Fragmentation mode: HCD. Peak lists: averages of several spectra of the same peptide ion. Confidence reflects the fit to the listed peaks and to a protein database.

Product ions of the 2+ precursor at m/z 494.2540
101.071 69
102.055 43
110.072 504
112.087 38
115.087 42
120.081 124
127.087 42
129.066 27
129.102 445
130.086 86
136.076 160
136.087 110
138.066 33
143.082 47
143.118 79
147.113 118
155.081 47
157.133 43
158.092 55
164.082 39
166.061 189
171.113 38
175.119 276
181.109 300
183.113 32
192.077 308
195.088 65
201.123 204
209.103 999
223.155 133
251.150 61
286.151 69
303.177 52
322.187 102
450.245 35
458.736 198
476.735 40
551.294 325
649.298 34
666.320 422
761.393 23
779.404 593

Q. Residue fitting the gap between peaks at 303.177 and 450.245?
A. That is a gap of 147.068, so it matches phenylalanine (F) (residue mass 147.068).

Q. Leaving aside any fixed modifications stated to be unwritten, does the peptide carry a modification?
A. No, nothing to report.

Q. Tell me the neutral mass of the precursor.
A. 986.493 Da [(m/z − 1.00728) × 2].

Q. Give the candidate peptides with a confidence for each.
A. AHIDTFQR
P(correct): 0.99

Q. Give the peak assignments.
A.
y(1)+	175.119
y(2)+	303.177
y(3)+	450.245
y(4)+	551.294
y(5)+	666.320
y(6)+	779.404
y(7)++	458.736
b(2)+	209.103
b(3)+	322.187
y(1)-NH3+	158.092
y(2)-NH3+	286.151
y(5)-NH3+	649.298
y(6)-H2O+	761.393
a(2)+	181.109
int(HI-CO)	223.155
int(HI)	251.150
imm(Q)	101.071
imm(H)	110.072
imm(R-NH3)	112.087
imm(F)	120.081